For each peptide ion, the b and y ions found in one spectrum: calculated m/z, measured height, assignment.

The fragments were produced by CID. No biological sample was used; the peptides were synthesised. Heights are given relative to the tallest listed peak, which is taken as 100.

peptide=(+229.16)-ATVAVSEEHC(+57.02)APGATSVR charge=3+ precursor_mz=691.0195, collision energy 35
[758.4155,100] = y8
[657.3215,96] = b10(2+)
[918.4462,83] = y9
[1016.5461,65] = b8
[577.3062,61] = b9(2+)
[528.2562,35] = y10(2+)
[671.4290,30] = b5
[887.5035,26] = b7
[572.3605,22] = b4
[501.3234,13] = b3
[590.3256,13] = y6
[592.7775,13] = y11(2+)
[1055.5051,13] = y10
[785.8676,9] = y15(2+)
[805.3958,9] = b14(2+)
[885.9256,9] = y17(2+)
[361.2194,4] = y3
[402.2550,4] = b2
[462.2671,4] = y4
[533.3042,4] = y5
[741.3665,4] = b12(2+)
[855.9196,4] = b15(2+)
[948.9698,4] = b17(2+)

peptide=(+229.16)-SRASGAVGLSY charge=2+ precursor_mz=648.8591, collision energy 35
[558.3221,100] = b10(2+)
[514.8062,82] = b9(2+)
[458.2641,49] = b8(2+)
[1028.6050,24] = b9
[915.5209,21] = b8
[544.3405,20] = b3
[858.4995,19] = b7
[269.1132,18] = y2
[429.7534,11] = b7(2+)
[631.3725,11] = b4
[759.4311,11] = b6
[380.2192,4] = b6(2+)
[473.3033,3] = b2
[1115.6371,3] = b10
[538.2871,2] = y5
[688.3940,2] = b5
[344.7006,1] = b5(2+)
[980.5160,1] = y10

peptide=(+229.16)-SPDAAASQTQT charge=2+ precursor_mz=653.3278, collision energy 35
[635.2995,100] = y6
[600.3190,40] = b4
[742.3933,40] = b6
[529.2819,35] = b3
[564.2624,34] = y5
[671.3562,29] = b5
[957.4839,26] = b8
[477.2303,16] = y4
[829.4253,11] = b7
[248.1241,10] = y2
[1058.5316,10] = b9
[349.1718,7] = y3
[706.3366,4] = y7
[989.4534,4] = y10
[317.2022,3] = b1
[777.3737,2] = y8

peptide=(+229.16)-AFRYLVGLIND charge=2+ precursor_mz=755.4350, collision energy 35
[688.9162,100] = b10(2+)
[631.8948,56] = b9(2+)
[575.3527,51] = b8(2+)
[604.3768,17] = b3
[979.5927,17] = b6
[1149.6982,17] = b8
[301.2073,12] = b1
[518.8107,12] = b7(2+)
[1262.7822,12] = b9
[880.5242,11] = b5
[1209.6626,11] = y10
[490.3000,10] = b6(2+)
[630.3457,10] = y6
[440.7657,7] = b5(2+)
[605.3350,7] = y10(2+)
[1036.6141,7] = b7
[248.0877,5] = y2
[531.2773,4] = y5
[361.1718,3] = y3
[743.4298,3] = y7
[767.4402,3] = b4
[906.4931,3] = y8
[1062.5942,3] = y9
[474.2558,2] = y4
[448.2757,1] = b2

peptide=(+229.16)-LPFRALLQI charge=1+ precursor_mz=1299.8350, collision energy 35
[1168.7404,100] = b8
[1040.6818,35] = b7
[957.5880,27] = y8
[743.4766,16] = b4
[927.5977,14] = b6
[814.5137,9] = b5
[587.3754,5] = b3
[713.4669,5] = y6
[860.5353,2] = y7